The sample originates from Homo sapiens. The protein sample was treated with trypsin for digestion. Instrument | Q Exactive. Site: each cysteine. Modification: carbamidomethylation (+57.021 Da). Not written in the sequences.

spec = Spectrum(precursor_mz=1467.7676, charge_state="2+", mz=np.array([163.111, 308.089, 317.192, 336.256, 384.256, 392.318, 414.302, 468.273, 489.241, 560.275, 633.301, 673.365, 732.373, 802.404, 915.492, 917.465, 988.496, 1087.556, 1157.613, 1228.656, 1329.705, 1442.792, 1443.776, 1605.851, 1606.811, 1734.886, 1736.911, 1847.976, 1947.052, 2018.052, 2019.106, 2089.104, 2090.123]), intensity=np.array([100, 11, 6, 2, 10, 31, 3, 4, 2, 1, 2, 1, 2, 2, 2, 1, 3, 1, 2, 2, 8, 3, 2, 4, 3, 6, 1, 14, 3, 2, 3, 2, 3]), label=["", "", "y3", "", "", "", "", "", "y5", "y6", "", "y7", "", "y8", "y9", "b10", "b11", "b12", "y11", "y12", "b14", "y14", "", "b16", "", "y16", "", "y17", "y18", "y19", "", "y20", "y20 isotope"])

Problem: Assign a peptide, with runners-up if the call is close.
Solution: VGAGAPVYMAAVLEYLTAEILELAGN[Deamidated]AAR (confident)

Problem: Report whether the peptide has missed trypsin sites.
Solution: It has none.

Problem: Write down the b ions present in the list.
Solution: b10, b11, b12, b14 and b16.

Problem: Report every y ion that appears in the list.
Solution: y3, y5, y6, y7, y8, y9, y11, y12, y14, y16, y17, y18, y19 and y20.